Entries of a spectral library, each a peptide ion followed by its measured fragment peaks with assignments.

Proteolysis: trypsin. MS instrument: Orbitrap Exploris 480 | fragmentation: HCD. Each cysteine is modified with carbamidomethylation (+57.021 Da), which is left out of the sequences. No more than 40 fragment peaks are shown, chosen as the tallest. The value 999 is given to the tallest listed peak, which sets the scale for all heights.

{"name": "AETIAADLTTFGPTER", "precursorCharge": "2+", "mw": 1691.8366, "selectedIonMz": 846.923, "mass": [129.102, 136.076, 173.092, 175.119, 187.144, 201.087, 215.139, 251.102, 279.099, 284.124, 286.176, 302.135, 303.175, 306.145, 355.158, 369.211, 373.173, 397.208, 415.221, 468.245, 486.254, 502.261, 539.283, 559.284, 607.273, 654.315, 672.321, 706.353, 785.400, 807.399, 908.447, 985.469, 986.473, 1021.532, 1085.549, 1136.558, 1207.595, 1273.586, 1278.631, 1391.717], "height": [127, 87, 83, 158, 143, 265, 109, 99, 85, 382, 101, 542, 83, 128, 90, 98, 75, 262, 139, 136, 120, 207, 78, 536, 86, 84, 83, 326, 75, 412, 677, 84, 184, 399, 80, 682, 926, 101, 999, 113], "assignment": ["", "", "a2", "y1", "internal-TI-CO", "b2", "internal-TI", "", "", "b3-H2O", "internal-TIA", "b3", "", "internal-TFG", "", "", "", "b4-H2O", "b4", "b5-H2O", "b5", "y4", "b6-H2O", "y5", "", "b7-H2O", "b7", "y6", "b8", "y7", "y8", "", "", "y9", "", "y10", "y11", "", "y12", "y13"]}
P(correct): 99%